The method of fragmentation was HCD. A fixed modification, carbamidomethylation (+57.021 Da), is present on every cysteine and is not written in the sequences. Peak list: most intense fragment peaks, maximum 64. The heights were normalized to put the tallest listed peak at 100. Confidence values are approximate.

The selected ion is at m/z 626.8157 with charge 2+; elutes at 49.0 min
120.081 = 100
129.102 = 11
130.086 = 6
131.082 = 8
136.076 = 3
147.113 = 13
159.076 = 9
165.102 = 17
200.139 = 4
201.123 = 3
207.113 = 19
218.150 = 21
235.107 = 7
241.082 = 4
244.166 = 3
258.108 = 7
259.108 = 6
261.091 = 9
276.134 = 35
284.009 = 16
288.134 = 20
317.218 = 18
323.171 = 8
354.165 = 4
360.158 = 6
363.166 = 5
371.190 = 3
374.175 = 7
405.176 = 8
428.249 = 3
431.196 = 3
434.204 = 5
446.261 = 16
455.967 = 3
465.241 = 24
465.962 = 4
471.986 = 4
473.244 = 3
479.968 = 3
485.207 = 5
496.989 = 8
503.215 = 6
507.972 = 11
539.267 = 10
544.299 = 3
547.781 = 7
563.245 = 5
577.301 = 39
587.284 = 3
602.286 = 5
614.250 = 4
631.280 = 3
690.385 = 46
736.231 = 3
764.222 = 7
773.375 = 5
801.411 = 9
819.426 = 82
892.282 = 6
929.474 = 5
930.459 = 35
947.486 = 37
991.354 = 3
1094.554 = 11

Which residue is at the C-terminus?
Lysine (K)

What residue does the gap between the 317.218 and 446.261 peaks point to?
The residue mass of glutamate (E) is 129.043, which matches the gap of 129.043.

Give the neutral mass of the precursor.
It comes to 1251.617 Da, via (m/z − 1.00728) × 2.

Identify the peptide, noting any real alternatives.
{"ASFQEIMEVAK": "99%"}

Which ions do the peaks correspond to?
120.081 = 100 immonium F
129.102 = 11 y1-H2O
130.086 = 6 y1-NH3
131.082 = 8 a2
136.076 = 3 none
147.113 = 13 y1
159.076 = 9 b2
165.102 = 17 none
200.139 = 4 y2-H2O
201.123 = 3 y2-NH3
207.113 = 19 internal SF-CO
218.150 = 21 y2
235.107 = 7 internal SF
241.082 = 4 none
244.166 = 3 none
258.108 = 7 internal QE
259.108 = 6 none
261.091 = 9 internal ME
276.134 = 35 internal FQ
284.009 = 16 none
288.134 = 20 b3-H2O
317.218 = 18 y3
323.171 = 8 none
354.165 = 4 none
360.158 = 6 internal MEV
363.166 = 5 internal SFQ
371.190 = 3 internal QEI
374.175 = 7 internal EIM
405.176 = 8 internal FQE
428.249 = 3 y4-H2O
431.196 = 3 internal MEVA
434.204 = 5 b4
446.261 = 16 y4
455.967 = 3 none
465.241 = 24 y8-H2O²⁺
465.962 = 4 none
471.986 = 4 none
473.244 = 3 internal IMEV
479.968 = 3 none
485.207 = 5 none
496.989 = 8 none
503.215 = 6 internal EIME
507.972 = 11 none
539.267 = 10 y9-NH3²⁺
544.299 = 3 none
547.781 = 7 y9²⁺
563.245 = 5 b5
577.301 = 39 y5
587.284 = 3 none
602.286 = 5 none
614.250 = 4 none
631.280 = 3 none
690.385 = 46 y6
736.231 = 3 none
764.222 = 7 none
773.375 = 5 none
801.411 = 9 y7-H2O
819.426 = 82 y7
892.282 = 6 none
929.474 = 5 y8-H2O
930.459 = 35 y8-NH3
947.486 = 37 y8
991.354 = 3 none
1094.554 = 11 y9

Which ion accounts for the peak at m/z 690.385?
The signal at m/z 690.385 corresponds to y6, namely the last 6 residues (IMEVAK), charge 1+.